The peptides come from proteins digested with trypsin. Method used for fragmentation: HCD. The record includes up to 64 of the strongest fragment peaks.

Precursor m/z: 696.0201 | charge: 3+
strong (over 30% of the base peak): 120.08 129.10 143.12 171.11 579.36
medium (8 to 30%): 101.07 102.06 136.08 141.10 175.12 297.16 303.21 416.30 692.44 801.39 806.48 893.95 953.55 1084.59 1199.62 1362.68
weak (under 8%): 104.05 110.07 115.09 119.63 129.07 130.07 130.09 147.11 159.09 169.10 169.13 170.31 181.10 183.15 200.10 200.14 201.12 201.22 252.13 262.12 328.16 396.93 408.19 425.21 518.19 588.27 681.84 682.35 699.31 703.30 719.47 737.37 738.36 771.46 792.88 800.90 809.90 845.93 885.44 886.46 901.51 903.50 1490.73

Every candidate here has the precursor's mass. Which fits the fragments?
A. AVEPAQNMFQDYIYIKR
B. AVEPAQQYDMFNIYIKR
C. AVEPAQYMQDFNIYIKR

B: AVEPAQQYDMFNIYIKR. Matched b and y ion counts: 9 for A, 15 for B and 11 for C.

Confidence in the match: very high
Labelled peaks:
immonium Q 101.07
immonium E 102.06
immonium M 104.05
immonium F 120.08
immonium Y 136.08
internal PA-CO 141.10
a2 143.12
internal PA 169.10
b2 171.11
y1 175.12
internal AQ 200.10
y3-NH3^2+ 200.14
internal PAQ 297.16
y2 303.21
internal AQQ 328.16
y3 416.30
internal PAQQ 425.21
y4 579.36
y10^2+ 681.84
y10^2+ isotope 682.35
y5 692.44
internal PAQQYD 703.30
y12-H2O^2+ 800.90
y12-NH3^2+ 801.39
y6 806.48
y12^2+ 809.90
y14-NH3^2+ 885.44
y14^2+ 893.95
y7 953.55
y8 1084.59
y9 1199.62
y10 1362.68
y11 1490.73